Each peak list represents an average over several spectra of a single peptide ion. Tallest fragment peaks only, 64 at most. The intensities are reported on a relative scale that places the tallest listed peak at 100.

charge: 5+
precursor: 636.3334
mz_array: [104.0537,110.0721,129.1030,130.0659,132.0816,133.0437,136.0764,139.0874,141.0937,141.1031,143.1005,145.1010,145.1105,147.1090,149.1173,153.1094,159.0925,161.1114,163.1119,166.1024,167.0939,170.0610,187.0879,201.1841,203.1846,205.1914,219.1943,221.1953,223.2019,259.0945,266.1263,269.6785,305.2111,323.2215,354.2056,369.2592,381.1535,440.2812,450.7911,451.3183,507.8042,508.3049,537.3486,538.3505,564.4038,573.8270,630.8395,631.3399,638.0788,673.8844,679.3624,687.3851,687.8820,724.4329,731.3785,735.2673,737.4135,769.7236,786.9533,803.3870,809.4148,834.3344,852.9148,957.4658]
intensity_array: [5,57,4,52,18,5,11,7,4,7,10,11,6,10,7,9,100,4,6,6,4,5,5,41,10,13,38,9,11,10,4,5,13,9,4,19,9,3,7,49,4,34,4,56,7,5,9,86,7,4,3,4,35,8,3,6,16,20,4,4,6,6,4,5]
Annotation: [(104.05, "imm. M"), (110.07, "imm. H"), (133.04, "imm. C(cam)"), (136.08, "imm. Y"), (159.09, "imm. W"), (266.13, "HQ internal"), (269.68, "y2 2+"), (305.21, "intact tag"), (354.21, "y3-NH3 2+"), (369.26, "b1 2+"), (381.15, "HQD internal"), (450.79, "b2 2+"), (451.32, "y1"), (508.30, "b3 2+"), (538.35, "y2"), (573.83, "b4 2+"), (631.34, "b5 2+"), (679.36, "b6-NH3 2+"), (687.88, "b6 2+"), (724.43, "y3"), (731.38, "b13 3+"), (737.41, "b7 2+"), (769.72, "b14 3+"), (786.95, "b8 2+"), (803.39, "y10 2+"), (852.91, "y11 2+")]
Candidate: [+304.2054]-K[+304.2054]YDMDLVVC[+57.0215]GHHQDFWSK[+304.2054]
Confidence: very high, 99%
Modified residues: an iTRAQ 8-plex tag on the N-terminus, an iTRAQ 8-plex tag on K1, carbamidomethylation on C9 and an iTRAQ 8-plex tag on K18
Molecular formula: C122[13C]21H217N36[15N]3O38S2
Explained intensity: 60%
Species: Escherichia coli
Order taken from the database: C9-Q13

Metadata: In terms of species, the sample is from Escherichia coli. Spectra were acquired by HCD fragmentation.